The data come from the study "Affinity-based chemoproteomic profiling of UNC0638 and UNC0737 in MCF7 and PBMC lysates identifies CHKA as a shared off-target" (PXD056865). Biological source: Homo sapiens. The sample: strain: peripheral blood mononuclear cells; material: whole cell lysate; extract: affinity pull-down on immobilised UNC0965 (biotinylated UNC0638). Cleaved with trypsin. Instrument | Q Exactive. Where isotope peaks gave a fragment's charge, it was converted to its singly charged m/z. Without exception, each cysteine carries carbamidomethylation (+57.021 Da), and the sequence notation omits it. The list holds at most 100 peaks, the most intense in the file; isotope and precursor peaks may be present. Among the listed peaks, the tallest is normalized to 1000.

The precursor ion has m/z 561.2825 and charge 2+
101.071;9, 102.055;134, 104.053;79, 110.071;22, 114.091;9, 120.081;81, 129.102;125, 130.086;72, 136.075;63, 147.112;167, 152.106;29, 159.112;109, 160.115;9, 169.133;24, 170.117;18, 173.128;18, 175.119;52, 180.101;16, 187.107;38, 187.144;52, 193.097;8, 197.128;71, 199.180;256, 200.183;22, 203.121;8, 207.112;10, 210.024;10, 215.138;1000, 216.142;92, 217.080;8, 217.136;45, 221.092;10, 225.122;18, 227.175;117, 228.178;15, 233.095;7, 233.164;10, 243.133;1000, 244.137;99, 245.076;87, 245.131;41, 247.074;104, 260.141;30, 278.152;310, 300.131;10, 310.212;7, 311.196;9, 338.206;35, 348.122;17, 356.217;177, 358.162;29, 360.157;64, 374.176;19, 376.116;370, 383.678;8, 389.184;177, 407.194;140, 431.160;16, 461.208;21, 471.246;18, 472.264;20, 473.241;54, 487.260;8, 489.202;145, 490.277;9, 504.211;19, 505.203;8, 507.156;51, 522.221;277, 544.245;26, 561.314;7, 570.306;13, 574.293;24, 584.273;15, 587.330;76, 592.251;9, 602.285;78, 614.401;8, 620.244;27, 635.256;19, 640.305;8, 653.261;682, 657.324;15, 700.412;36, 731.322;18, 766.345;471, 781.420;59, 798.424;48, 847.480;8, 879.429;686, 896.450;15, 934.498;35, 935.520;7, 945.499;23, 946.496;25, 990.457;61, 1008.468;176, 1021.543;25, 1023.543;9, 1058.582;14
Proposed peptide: LELIMDEMK (near certain, 99%)
Monoisotopic mass: 1120.5508 Da
Precursor error: -0.3 ppm
Matched intensity: 83%
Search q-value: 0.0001
Protein match: Pumilio homolog 3 (PUM3, Q15397)
Organism: Homo sapiens
Observed mass: 1120.550 Da
Labelled peaks: 102.055 imm. E | 104.053 imm. M | 129.102 y_1-18 | 130.086 y_1-17 | 147.112 y_1 | 199.180 internal LI-28 | 200.183 internal LI-28 iso1 | 215.138 a_2 | 216.142 a_2 iso1 | 217.080 internal DE-28 | 217.136 internal IM-28 | 225.122 b_2-18 | 227.175 internal LI | 228.178 internal LI iso1 | 243.133 b_2 | 244.137 b_2 iso1 | 245.076 internal DE | 245.131 internal IM | 247.074 internal MD | 260.141 y_2-18 | 278.152 y_2 | 338.206 b_3-18 | 356.217 b_3 | 360.157 internal IMD | 376.116 internal MDE | 383.678 y_6^2 | 389.184 y_3-18 | 407.194 y_3 | 473.241 internal LIMD | 487.260 internal ELIM | 489.202 internal IMDE | 504.211 y_4-18 | 507.156 internal MDEM | 522.221 y_4 | 635.256 y_5-18 | 653.261 y_5 | 766.345 y_6 | 879.429 y_7 | 990.457 y_8-18 | 1008.468 y_8